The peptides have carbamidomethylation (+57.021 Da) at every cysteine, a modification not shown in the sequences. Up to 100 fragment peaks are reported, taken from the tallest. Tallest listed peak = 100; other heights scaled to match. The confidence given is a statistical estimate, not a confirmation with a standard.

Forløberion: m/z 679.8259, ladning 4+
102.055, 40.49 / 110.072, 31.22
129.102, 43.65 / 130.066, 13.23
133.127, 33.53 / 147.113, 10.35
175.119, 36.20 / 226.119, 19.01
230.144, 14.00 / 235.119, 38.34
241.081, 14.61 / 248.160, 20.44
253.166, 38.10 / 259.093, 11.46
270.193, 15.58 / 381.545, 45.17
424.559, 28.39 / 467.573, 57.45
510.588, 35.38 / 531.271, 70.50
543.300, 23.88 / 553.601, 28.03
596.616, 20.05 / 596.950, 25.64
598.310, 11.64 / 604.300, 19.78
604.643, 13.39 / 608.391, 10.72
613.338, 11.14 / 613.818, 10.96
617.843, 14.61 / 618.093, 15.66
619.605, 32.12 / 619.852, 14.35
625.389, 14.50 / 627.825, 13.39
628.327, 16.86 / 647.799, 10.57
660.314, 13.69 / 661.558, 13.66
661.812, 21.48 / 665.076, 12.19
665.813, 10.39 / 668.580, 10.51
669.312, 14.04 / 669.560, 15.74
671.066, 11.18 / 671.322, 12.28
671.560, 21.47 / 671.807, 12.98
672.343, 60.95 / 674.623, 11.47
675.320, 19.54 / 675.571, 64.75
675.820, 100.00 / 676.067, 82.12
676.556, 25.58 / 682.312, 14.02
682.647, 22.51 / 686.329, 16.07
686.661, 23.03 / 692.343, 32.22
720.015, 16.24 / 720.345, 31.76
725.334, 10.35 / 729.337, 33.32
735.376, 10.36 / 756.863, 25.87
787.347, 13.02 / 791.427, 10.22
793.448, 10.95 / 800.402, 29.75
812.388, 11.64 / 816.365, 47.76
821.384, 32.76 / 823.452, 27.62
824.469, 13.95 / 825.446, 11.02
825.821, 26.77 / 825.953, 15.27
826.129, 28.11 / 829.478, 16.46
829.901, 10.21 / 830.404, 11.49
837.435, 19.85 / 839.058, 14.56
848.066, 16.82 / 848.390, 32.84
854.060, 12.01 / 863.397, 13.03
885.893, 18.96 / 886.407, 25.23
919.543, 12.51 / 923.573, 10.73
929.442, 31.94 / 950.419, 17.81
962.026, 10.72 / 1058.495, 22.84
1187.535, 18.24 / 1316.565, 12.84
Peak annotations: 175.119: y1 +R | 531.271: y5 | 660.314: y6 +E | 381.545: y10+++ | 424.559: y11+++ +E | 467.573: y12+++ +E | 510.588: y13+++ +E | 829.901: y14++ +E | 553.601: y14+++ | 596.616: y15+++ +E | 682.312: y17+++ +QE | 725.334: y18+++ +E | 787.347: y19+++ +W | 816.365: y20+++ +S | 270.193: b2 +LR | 543.300: b4 +SW | 672.343: b5 +E | 800.402: b6 +Q | 929.442: b7 +E | 1058.495: b8 +E | 1187.535: b9 +E | 1316.565: b10 +E | 686.329: b16+++ | 729.337: b17+++ +E | 848.066: b21+++ | 627.825: y11-NH3++ | 692.343: y12-NH3++ | 756.863: y13-NH3++ | 821.384: y14-NH3++ | 950.419: y16-NH3++ | 253.166: b2-NH3 | 675.320: parent-H2O++++ | 675.571: parent-NH3++++ | 241.081: internal EE-H2O | 259.093: internal EE | 102.055: E immonium | 596.950: y15+++ 13C | 628.327: y11-NH3++ 13C | 675.820: parent-NH3++++ 13C | 676.067: parent-NH3++++ 13C2 | 682.647: y17+++ 13C | 686.661: b16+++ 13C | 830.404: y14++ 13C
Potential peptides:
* LRSWEQEEEEEEVRAREPGMAR (confident, 99%)
PTMs: none
Elemental formula: C112H178N36O41S
Share of listed intensity explained: 57%
Protein's organism: Homo sapiens
Precursor neutral mass: 2715.274 Da
Order not shown by the fragments: L1-R2, V13-R16, P18-A21

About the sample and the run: Derived from Homo sapiens. The study asks which proteins lenalidomide targets for ubiquitination and degradation in myeloid cells relevant to del(5q) myelodysplastic syndrome. Triplex SILAC-labelled cells treated with DMSO or lenalidomide at several doses were mixed and analysed both after diGly (K-ε-GG) ubiquitin remnant enrichment and at the whole proteome level, each with two label-swapped replicates and basic reversed-phase fractionation. Sample conditions: extract: whole proteome; method: triplex SILAC (light/medium/heavy), basic reversed-phase fractionation, Q Exactive; silac mix: light DMSO, medium lenalidomide 1 uM, heavy lenalidomide 10 uM; fraction: 10. Proteins were cut into peptides with trypsin. Fragmentation used: HCD.